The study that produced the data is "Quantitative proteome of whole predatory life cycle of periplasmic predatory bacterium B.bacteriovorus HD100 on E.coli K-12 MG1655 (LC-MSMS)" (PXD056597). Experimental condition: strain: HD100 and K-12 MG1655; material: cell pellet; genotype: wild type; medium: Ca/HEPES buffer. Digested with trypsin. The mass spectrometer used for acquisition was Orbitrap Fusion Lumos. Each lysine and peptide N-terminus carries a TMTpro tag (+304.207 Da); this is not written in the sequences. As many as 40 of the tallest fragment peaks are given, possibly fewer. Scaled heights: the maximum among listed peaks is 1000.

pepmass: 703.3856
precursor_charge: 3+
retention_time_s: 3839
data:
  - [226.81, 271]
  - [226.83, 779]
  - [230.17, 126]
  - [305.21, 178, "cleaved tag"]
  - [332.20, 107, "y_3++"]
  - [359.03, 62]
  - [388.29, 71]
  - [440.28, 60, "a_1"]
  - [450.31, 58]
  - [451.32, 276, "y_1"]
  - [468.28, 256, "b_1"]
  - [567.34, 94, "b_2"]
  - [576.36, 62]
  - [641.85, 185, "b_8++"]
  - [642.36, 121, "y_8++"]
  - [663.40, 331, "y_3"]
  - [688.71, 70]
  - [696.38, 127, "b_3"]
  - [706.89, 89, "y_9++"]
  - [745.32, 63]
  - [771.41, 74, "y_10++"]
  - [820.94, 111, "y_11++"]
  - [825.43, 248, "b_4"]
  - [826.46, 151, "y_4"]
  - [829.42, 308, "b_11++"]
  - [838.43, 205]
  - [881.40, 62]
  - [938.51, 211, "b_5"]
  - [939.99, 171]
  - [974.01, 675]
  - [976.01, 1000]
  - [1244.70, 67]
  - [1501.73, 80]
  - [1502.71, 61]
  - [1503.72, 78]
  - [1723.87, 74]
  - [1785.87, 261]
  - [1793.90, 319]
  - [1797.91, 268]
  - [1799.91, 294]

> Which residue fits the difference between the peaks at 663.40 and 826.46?
Gap of 163.06 observed, consistent with residue mass 163.06 for tyrosine (Y).

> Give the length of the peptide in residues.
Residues: 12.

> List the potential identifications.
1. YVEELTSRYPDK, probability 99%